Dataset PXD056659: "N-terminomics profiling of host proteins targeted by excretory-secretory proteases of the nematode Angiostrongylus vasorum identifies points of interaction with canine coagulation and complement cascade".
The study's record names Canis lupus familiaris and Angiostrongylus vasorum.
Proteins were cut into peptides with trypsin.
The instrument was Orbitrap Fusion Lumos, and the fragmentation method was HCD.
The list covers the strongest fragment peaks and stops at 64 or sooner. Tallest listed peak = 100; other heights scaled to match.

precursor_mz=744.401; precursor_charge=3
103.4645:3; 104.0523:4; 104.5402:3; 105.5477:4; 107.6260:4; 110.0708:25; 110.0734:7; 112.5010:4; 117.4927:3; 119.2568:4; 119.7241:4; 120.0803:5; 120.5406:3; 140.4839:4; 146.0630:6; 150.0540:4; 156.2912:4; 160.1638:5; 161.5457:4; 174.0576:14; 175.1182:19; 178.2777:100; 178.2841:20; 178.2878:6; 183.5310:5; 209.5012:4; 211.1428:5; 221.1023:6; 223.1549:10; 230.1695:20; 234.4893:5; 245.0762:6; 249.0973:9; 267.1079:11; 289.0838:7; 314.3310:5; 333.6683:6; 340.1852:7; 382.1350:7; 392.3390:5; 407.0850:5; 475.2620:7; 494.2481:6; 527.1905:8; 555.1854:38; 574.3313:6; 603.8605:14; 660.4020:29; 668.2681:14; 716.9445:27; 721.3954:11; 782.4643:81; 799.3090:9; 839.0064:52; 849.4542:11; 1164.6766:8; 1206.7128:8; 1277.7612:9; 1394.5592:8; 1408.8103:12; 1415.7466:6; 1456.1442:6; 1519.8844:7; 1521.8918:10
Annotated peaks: {"175.1182": "y1", "475.2620": "y4", "574.3313": "y5", "721.3954": "y6", "849.4542": "y7", "1206.7128": "y8", "603.8605": "y8^2", "660.4020": "y9^2", "716.9445": "y10^2", "782.4643": "y11^2", "839.0064": "y12^2", "174.0576": "b1", "289.0838": "b2", "555.1854": "b4", "668.2681": "b5", "799.3090": "b6", "146.0630": "a1", "527.1905": "a4", "245.0762": "internal-DE", "249.0973": "internal-EH-H2O", "267.1079": "internal-EH", "382.1350": "internal-DEH", "104.0523": "imm. M", "110.0708": "imm. H", "120.0803": "imm. F", "230.1695": "tag ion"}
Candidate peptides: {"(ac)-MDEHLMLLK(tmt)QFVSNVR": "99%"}
Chemical formula: C96[13C]4H164N25[15N]O27S2
Calculated mass: 2230.1805 Da
Bond coverage: 12 of 15
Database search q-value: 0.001
Order taken from the database: E3-H4, S13-V15